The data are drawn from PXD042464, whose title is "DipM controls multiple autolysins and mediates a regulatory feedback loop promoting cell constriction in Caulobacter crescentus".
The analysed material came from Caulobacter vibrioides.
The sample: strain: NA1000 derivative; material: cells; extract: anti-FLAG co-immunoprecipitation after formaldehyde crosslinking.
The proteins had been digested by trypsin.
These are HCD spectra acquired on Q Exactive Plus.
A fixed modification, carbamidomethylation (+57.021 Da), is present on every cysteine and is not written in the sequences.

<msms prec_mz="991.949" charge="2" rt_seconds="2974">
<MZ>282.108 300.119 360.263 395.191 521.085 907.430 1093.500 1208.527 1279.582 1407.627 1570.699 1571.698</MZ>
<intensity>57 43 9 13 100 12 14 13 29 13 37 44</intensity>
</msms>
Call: DPSIYQADWETSGGGPFR
Match confidence: high
Formula: C88H123N23O30 | Monoisotopic mass: 1981.8806 Da | Intensity explained: 72% | Taxon: Caulobacter vibrioides | Precursor neutral mass: 1981.883 Da
What each peak is: y9 = 907.430; y10 +W = 1093.500; y11 +D = 1208.527; y12 +A = 1279.582; y13 +Q = 1407.627; y14 +Y = 1570.699; b3 +DPS = 300.119; b3-H2O = 282.108; b4-H2O = 395.191; y14 13C = 1571.698